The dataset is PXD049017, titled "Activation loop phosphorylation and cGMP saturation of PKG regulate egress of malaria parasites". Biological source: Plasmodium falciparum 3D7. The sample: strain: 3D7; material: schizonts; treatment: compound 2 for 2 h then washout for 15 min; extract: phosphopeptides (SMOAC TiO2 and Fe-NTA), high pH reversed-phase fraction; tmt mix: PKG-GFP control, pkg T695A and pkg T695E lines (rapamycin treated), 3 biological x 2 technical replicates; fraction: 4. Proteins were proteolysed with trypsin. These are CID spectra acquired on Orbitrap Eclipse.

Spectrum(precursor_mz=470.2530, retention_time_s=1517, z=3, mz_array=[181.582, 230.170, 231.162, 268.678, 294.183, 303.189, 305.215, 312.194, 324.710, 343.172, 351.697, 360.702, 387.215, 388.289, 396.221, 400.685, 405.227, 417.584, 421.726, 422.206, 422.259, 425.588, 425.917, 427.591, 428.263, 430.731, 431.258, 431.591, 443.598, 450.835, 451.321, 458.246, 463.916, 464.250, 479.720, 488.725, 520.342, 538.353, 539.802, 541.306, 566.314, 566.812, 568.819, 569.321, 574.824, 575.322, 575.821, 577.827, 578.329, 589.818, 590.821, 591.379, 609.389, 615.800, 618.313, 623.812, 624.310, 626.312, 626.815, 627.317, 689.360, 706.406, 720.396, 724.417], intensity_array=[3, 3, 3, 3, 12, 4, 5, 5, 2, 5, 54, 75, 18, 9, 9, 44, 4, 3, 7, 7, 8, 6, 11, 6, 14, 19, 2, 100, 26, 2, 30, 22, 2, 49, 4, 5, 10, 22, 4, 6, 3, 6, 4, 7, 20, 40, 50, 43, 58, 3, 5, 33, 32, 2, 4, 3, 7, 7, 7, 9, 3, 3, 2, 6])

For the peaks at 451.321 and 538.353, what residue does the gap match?
The residue matching the gap of 87.032 is serine (S), residue mass 87.032.

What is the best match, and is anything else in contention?
(tmtpro)-RGS(ph)DASK(tmtpro), 98%

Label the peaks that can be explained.
b1(2+) at 231.162, b3-98(2+) at 294.183, intact tag at 305.215, b3(2+) at 343.172, b4-98(2+) at 351.697, b5-98(2+) at 387.215, b4(2+) at 400.685, b6-98(2+) at 430.731, y1 at 451.321, precursor-18(3+) at 464.250, b6(2+) at 479.720, y2-18 at 520.342, y2 at 538.353, y3-18 at 591.379, y3 at 609.389, y4-18 at 706.406, y4 at 724.417

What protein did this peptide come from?
Myosin E, putative (PF3D7_0613900, C6KSY1), residues 1235 to 1241.

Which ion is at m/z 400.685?
m/z 400.685 represents b4(2+), namely the first 4 residues (RGSD), charge 2+.